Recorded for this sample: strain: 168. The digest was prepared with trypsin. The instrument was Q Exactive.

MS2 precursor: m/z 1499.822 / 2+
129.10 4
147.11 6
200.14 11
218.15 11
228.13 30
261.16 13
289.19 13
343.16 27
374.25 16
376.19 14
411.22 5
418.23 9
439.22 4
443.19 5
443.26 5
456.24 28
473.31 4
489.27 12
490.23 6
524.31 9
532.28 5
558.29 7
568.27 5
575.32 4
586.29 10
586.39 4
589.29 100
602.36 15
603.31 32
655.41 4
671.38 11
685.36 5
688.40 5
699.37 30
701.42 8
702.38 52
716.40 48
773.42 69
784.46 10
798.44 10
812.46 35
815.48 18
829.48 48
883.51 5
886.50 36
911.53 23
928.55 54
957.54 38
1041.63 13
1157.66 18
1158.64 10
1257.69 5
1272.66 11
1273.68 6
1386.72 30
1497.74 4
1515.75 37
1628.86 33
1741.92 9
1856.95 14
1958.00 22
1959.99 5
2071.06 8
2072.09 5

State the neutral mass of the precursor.
Subtract 1.00728 from the m/z and multiply the result by 2: 2997.629 Da.

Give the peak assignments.
147.11 = y1 +K | 218.15 = y2 +A | 289.19 = y3 +A | 418.23 = y4 +E | 532.28 = y5 +N | 589.29 = y6 +G | 702.38 = y7 +I | 773.42 = y8 +A | 886.50 = y9 +L | 957.54 = y10 +A | 1157.66 = y12 +SL | 1272.66 = y13 +D | 1386.72 = y14 +N | 1515.75 = y15 +E | 1628.86 = y16 +L | 1741.92 = y17 +I | 1856.95 = y18 +D | 1958.00 = y19 +T | 2071.06 = y20 +I | 228.13 = b2 +NL | 343.16 = b3 +D | 456.24 = b4 +L | 603.31 = b5 +F | 716.40 = b6 +L | 829.48 = b7 +L | 928.55 = b8 +V | 1041.63 = b9 +I | 1257.69 = b11 +TD | 129.10 = y1-H2O | 685.36 = y7-NH3 | 1497.74 = y15-H2O | 439.22 = b4-NH3 | 586.29 = b5-NH3 | 699.37 = b6-NH3 | 812.46 = b7-NH3 | 911.53 = b8-NH3 | 200.14 = a2 | 688.40 = a6 | 261.16 = internal LF | 374.25 = internal LFL | 376.19 = internal DLF | 473.31 = internal FLLV | 489.27 = internal LDLF

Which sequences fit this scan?
NLDLFLLVITDILENDSLALAIGNEAAK
How sure: 99%